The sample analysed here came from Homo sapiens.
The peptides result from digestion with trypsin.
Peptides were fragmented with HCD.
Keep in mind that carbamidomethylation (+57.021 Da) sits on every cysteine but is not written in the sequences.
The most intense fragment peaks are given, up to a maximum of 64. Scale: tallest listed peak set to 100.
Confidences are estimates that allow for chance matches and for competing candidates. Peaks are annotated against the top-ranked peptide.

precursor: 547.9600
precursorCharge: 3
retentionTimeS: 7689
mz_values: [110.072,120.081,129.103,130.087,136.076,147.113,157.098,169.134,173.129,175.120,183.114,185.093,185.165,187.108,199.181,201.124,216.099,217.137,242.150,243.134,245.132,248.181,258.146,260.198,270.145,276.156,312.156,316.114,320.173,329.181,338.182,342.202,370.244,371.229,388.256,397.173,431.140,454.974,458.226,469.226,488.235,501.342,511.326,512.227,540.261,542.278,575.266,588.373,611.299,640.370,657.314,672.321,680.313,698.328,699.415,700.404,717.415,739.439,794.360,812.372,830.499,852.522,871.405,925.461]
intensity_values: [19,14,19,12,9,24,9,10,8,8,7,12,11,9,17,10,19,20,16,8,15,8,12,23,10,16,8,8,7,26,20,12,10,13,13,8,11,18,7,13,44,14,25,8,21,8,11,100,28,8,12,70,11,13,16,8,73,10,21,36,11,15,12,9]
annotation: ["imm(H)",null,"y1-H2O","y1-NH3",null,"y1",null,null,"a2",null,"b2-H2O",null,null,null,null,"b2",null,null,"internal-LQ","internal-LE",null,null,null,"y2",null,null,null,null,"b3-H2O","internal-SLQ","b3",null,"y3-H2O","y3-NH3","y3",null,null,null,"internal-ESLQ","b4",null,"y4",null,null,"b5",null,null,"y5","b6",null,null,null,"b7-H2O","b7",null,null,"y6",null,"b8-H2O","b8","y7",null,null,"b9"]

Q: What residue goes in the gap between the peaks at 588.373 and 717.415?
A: The step is 129.042; glutamate (E) has residue mass 129.043 and matches it.

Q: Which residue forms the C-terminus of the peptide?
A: K, lysine.

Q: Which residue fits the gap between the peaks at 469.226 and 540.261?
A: Here the gap is 71.035, a match for alanine (A) with its residue mass of 71.037.

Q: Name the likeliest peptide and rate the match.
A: VTHMAASNLESLQLK
Confidence: near certain, 99%
Likely co-fragmented peptide: LLDAEDVDVPSPDEK (3+), giving 276.156 (y2), 342.202 (b3), 488.235 (y4), 575.266 (y5), 657.314 (b6), 672.321 (y6), 871.405 (b8)